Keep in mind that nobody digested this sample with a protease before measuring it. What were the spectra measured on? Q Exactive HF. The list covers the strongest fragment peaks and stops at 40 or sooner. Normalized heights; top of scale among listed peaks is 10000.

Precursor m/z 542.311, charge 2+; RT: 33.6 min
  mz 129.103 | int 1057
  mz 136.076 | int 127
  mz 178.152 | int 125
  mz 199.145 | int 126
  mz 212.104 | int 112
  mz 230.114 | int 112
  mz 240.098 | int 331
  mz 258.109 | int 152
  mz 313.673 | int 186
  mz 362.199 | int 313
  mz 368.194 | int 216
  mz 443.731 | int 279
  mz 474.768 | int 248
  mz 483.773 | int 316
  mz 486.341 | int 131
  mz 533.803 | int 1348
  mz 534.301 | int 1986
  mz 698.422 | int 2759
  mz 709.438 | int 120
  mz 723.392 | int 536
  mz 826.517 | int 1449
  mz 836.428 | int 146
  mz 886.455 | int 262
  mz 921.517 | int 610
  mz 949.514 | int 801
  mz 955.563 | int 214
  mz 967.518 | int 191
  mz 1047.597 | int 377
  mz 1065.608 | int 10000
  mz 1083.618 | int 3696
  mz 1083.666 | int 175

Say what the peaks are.
y_4+ (486.341) | y_6+ +PD (698.422) | y_7+ +K (826.517) | y_8+ +E (955.563) | b_2+ +QE (258.109) | b_8++ (483.773) | b_2-H2O+ (240.098) | b_3-H2O+ (368.194) | b_7-NH3+ (836.428) | b_8-NH3+ (949.514) | b_8-H2O++ (474.768) | a_2+ (230.114) | parent-NH3++ (533.803) | parent+ (1083.618)

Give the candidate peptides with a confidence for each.
QEKPDRVLV (prob. 99%)

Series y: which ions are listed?
y4, y6, y7 and y8.